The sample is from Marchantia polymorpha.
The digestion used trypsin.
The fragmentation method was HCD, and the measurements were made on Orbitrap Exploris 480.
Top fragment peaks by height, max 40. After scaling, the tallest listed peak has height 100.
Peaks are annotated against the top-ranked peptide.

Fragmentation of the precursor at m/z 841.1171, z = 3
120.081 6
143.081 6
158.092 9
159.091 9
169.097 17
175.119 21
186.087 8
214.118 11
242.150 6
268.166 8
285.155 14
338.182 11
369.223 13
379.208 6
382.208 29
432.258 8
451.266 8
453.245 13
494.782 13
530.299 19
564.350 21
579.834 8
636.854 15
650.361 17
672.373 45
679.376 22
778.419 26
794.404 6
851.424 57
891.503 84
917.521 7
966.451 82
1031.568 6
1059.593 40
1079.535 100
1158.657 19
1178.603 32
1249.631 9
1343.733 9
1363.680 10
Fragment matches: y1 +R at 175.12, y2 +Y at 338.18, y3 +I at 451.27, y4 +I at 564.35, y5 +D at 679.38, y6 +D at 794.40, y7 +G at 851.42, y8 +D at 966.45, y9 +I at 1079.54, y10 +V at 1178.60, y11 +A at 1249.63, y12 +N at 1363.68, b2 +AA at 143.08, b3 +V at 242.15, b7 at 650.36, b8 +Q at 778.42, b9 +L at 891.50, b10²⁺ +P at 494.78, b11 +A at 1059.59, b11²⁺ at 530.30, b12 +V at 1158.66, b12²⁺ at 579.83, b13²⁺ +N at 636.85, b14 +A at 1343.73, b14²⁺ at 672.37, y1-NH3 at 158.09, b5-H2O at 382.21, int(PA) at 169.10, int(NA) at 186.09, int(VN) at 214.12, int(PAV) at 268.17, int(AVN) at 285.16, int(LHQ) at 379.21, int(PAVNA) at 453.25
Suggested sequence: AAVSALHQLPAVNAVIDGDDIIYR - secure
PTMs: none
Molecular formula: C112H181N31O35
Residues the ladder does not order: S4-H7